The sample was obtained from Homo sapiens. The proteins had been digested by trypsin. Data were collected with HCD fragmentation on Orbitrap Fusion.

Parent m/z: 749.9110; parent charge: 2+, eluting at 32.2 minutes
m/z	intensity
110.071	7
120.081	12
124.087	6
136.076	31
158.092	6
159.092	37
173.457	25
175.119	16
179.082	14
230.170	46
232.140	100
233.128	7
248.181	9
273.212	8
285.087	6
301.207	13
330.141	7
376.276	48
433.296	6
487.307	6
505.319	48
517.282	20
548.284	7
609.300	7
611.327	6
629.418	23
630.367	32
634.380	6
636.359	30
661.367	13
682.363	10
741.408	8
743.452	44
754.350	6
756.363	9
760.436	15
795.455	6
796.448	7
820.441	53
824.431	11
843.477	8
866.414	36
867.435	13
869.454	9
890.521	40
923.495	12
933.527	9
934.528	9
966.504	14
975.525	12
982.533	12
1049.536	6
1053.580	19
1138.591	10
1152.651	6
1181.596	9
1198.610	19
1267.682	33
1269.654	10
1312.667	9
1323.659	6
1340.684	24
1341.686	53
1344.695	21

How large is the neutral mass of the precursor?
It comes to 1497.807 Da, via (m/z − 1.00728) × 2.

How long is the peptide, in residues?
The peptide has 11 residues.

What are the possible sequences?
1. (+229.16)-ASELLFYVN(+0.98)GR (99%)

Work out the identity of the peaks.
y2 at 232.140 | tag ion at 230.170 | b5 at 743.452 | b6 at 890.521 | b9 at 1267.682 | b4 at 630.367 | imm(Y) at 136.076 | b3 at 517.282 | y10 at 1198.610 | b7 at 1053.580 | y1 at 175.119 | b1 at 301.207 | imm(F) at 120.081 | y8 at 982.533 | y7 at 869.454 | y6 at 756.363 | a1 at 273.212 | y5 at 609.300 | y3-NH3 at 330.141 | b8 at 1152.651 | y1-NH3 at 158.092

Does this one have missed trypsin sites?
Missed cleavages: none.

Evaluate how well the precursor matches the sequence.
+2.9 ppm, based on a calculated m/z of 749.9088.

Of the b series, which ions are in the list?
b1, b3, b4, b5, b6, b7, b8 and b9.

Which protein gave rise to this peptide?
Aldehyde oxidase (AOX1, Q06278), residues 4 to 14.